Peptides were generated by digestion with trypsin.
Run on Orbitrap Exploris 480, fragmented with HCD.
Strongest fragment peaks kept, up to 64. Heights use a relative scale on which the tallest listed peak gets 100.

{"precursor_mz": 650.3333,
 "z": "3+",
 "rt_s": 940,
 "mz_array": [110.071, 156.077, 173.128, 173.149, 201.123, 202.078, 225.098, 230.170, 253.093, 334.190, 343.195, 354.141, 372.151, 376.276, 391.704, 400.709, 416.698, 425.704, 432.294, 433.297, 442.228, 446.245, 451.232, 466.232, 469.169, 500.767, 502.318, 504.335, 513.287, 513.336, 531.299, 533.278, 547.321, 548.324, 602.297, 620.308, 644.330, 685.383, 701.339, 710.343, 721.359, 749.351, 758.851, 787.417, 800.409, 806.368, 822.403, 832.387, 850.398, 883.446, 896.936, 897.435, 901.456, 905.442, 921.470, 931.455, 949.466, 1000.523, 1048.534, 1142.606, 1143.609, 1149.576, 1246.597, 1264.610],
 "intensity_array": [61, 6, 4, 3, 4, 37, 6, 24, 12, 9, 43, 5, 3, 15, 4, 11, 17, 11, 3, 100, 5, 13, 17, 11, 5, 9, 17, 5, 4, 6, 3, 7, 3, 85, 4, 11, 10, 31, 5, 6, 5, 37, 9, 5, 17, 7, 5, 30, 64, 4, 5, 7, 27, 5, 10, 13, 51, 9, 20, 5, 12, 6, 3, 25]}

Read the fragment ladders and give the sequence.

Charge 3+ and m/z 650.3333 put the neutral mass of the precursor at 1947.978 Da.

y ladder, read from the C-terminal end, beginning with water plus a proton (19.018):
y1 376.276: +357.258 = K(+229.16)
y2 433.297: +57.021 = G
y3 548.324: +115.027 = a gap consistent with D
y4 685.383: +137.059 = H
y5 800.409: +115.026 = D
y6 901.456: +101.047 = T
y7 1000.523: +99.067 = V
Last y ion to MH+: 948.46 = a stretch that the mass alone does not identify

b ions in order from the N-terminus, measured from a proton (1.007):
b2 446.245: +445.238 = maybe D + T, or E + S, after taking off the terminal +229.16; order not shown
b3 533.278: +87.033 = S
b4 620.308: +87.030 = S
b5 749.351: +129.043 = E
b6 850.398: +101.047 = T
b7 949.466: +99.068 = V
b8 1048.534: +99.068 = V
b9 1149.576: +101.042 = T
b10 1264.610: +115.034 = D

These steps get as far as <gap 445.238>SSETVVTDH<gap 115.027>GK[TMT6plex], leaving the gaps open.

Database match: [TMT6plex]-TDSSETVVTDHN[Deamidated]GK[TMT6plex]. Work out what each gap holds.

The gap of 445.238 is [TMT6plex]-TD, calculated 445.238.
The gap of 115.027 is N[Deamidated], calculated 115.027.
Calculated mass 1947.979 Da; observed 1947.978 Da.

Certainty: 99%
Peaks accounted for: y1 376.276 | y2 433.297 | y3 548.324 | y4 685.383 | y4++ 343.195 | y5 800.409 | y5++ 400.709 | y6 901.456 | y6++ 451.232 | y7 1000.523 | y7++ 500.767 | b2 446.245 | b3 533.278 | b4 620.308 | b5 749.351 | b6 850.398 | b7 949.466 | b8 1048.534 | b9 1149.576 | b10 1264.610 | b11++ 701.339 | b12++ 758.851 | y3-NH3 531.299 | y5-H2O++ 391.704 | y6-H2O 883.446 | y6-H2O++ 442.228 | b4-H2O 602.297 | b6-H2O 832.387 | b7-H2O 931.455 | b10-H2O 1246.597 | a5 721.359 | a6 822.403 | a7 921.470 | prec-H2O+++ 644.330 | int. TV-CO 173.128 | int. TV 201.123 | int. DH-CO 225.098 | int. DH 253.093 | int. TDH 354.141 | int. TDHN[Deamidated] 469.169 | imm. H 110.071 | whole tag 230.170